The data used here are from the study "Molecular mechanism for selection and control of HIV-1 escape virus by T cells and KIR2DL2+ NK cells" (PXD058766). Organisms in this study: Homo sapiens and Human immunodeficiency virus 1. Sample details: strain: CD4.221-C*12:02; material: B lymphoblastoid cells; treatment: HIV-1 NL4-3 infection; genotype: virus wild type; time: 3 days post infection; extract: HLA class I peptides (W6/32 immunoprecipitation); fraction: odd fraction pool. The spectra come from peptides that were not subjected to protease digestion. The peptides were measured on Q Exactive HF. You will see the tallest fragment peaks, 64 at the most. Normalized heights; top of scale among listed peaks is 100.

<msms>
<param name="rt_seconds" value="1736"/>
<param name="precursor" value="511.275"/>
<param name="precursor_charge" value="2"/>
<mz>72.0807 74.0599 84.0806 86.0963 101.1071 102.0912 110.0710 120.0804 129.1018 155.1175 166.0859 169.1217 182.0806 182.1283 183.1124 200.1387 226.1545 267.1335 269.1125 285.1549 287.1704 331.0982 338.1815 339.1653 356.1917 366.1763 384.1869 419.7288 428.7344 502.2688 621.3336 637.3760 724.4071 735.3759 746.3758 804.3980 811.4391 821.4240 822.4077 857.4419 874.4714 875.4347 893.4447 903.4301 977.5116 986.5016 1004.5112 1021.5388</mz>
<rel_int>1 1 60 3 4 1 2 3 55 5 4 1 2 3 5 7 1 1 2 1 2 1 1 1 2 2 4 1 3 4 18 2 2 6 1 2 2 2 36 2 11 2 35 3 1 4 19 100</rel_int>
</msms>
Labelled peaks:
y1+: 166.0859
y2+: 267.1335
y5+: 621.3336
y6+: 735.3759
y7+: 822.4077
y8+: 893.4447
b2+: 200.1387
b3+: 287.1704
b8++: 428.7344
y7-H2O+: 804.3980
y8-H2O+: 875.4347
b2-H2O+: 182.1283
b2-NH3+: 183.1124
b4-NH3+: 384.1869
b8-H2O++: 419.7288
a1+: 101.1071
precursor-H2O++: 502.2688
precursor+: 1021.5388
imm(T): 74.0599
imm(K-NH3): 84.0806
imm(F): 120.0804
Peptide call: KASNPRTTF
How sure: 99%
Elemental formula: C44H72N14O14 | Calculated monoisotopic mass: 1020.5352 Da | Explained intensity: 70% | Protein match: Zinc finger protein 518B (ZNF518B, Q9C0D4) | Organism: Homo sapiens | Observed mass: 1020.535 Da